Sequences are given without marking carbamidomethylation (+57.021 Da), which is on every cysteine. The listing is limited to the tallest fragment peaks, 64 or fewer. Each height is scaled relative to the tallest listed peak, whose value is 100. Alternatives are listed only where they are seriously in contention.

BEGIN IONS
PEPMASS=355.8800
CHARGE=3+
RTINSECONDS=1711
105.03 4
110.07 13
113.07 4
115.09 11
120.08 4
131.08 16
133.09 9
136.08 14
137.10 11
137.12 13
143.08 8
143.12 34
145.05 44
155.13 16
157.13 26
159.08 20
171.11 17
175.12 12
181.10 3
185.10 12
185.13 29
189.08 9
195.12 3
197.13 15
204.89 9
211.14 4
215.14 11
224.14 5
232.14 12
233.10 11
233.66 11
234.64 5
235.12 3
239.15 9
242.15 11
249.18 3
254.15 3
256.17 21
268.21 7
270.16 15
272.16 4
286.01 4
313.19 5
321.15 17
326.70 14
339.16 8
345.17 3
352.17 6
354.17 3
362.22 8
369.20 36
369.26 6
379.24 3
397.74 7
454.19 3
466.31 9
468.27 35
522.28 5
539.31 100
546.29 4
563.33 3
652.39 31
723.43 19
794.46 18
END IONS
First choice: TGIAAIAVHGR, probability 90%
Mods: none; Elemental formula: C46H80N16O13; Matched intensity: 66%; Source protein: tRNA-dihydrouridine(20) synthase [NAD(P)+]-like (DUS2, Q9NX74); Protein positions: 175-185
Assignments:
110.07 → immonium H
115.09 → int. AA-CO
131.08 → a2
143.08 → int. AA
143.12 → int. GI-CO
157.13 → int. IA-CO
159.08 → b2
171.11 → int. GI
175.12 → y1
185.10 → y3++
185.13 → int. IA
232.14 → y2
234.64 → y4++
242.15 → int. GIA
254.15 → b3-H2O
256.17 → int. IAA
270.16 → y5++
272.16 → b3
313.19 → int. GIAA
326.70 → y6++
352.17 → y3-NH3
362.22 → y7++
369.20 → y3
397.74 → y8++
468.27 → y4
522.28 → y5-NH3
539.31 → y5
652.39 → y6
723.43 → y7
794.46 → y8

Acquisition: Sample from Homo sapiens. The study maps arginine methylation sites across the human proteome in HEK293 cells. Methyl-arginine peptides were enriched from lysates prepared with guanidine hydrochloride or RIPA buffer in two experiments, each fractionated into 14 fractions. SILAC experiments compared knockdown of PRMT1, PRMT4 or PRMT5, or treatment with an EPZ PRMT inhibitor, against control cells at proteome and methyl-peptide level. Recorded for this sample: strain: HEK293; material: cells; method: SILAC labelling; fraction: 05. Digest: trypsin. For these spectra the fragmentation method was HCD.